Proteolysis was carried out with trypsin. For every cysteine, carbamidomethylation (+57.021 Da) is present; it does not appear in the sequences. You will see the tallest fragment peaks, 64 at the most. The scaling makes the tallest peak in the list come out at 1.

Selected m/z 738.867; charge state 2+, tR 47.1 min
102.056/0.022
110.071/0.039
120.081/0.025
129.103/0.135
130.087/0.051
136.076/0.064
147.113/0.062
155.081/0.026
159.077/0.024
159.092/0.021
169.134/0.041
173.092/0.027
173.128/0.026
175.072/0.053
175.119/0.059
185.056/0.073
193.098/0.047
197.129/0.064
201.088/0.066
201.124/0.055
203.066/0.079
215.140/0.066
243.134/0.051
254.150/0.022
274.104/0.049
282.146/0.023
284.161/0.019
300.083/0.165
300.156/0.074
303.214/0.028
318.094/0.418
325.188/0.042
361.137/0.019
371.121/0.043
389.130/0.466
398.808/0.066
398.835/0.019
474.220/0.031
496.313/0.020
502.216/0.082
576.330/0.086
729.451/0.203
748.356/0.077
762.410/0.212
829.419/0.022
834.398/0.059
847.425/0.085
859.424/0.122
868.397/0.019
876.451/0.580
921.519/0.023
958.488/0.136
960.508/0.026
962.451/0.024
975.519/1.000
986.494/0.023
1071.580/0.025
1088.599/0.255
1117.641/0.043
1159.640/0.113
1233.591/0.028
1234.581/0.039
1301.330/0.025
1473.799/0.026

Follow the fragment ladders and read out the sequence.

The precursor has m/z 738.867 and charge 2+, which gives a neutral mass of 1475.719 Da.

Start at 19.018 (water plus a proton) and follow the y series from the C-terminus:
y1 147.113: +128.095 = K
y2 303.214: +156.101 = R
y4 576.330: +273.116 = perhaps C(+57.02) + L/I, or S + W (order unknown)
y5 762.410: +186.080 = W
y6 876.451: +114.041 = N
y7 975.519: +99.068 = V
y8 1088.599: +113.080 = L/I
y9 1159.640: +71.041 = A
Remainder from the last y ion to MH+: 317.09 = residues not identified by this step

The b ladder begins at 1.007 (a proton) and is read from the N-terminus:
b2 203.066: +202.059 = perhaps A + M, or D + S (order unknown)
b3 318.094: +115.028 = D
b4 389.130: +71.036 = A
b5 502.216: +113.086 = L/I

Result: (202.059 Da)DALVNW(273.116 Da)RK, incomplete where a mass is shown. L is written for L/I.

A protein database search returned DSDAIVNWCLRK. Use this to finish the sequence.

202.059 = DS (calculated 202.059)
273.116 = C[Carbamidomethyl]L (calculated 273.115)
The peptide's calculated mass is 1475.719 Da.

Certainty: confident, 99%
Peaks accounted for: y7 (975.519) | y6 (876.451) | b4 (389.130) | b3 (318.094) | y8 (1088.599) | y5 (762.410) | b3-H2O (300.083) | y7-NH3 (958.488) | y1-H2O (129.103) | y6-NH3 (859.424) | y9 (1159.640) | y4 (576.330) | b5 (502.216) | b2 (203.066) | internal DAI (300.156) | b2-H2O (185.056) | y1 (147.113) | a2 (175.072) | y1-NH3 (130.087) | internal SDA (274.104) | b4-H2O (371.121) | a5 (474.220) | y2 (303.214) | y8-NH3 (1071.580) | immonium W (159.092) | a4 (361.137)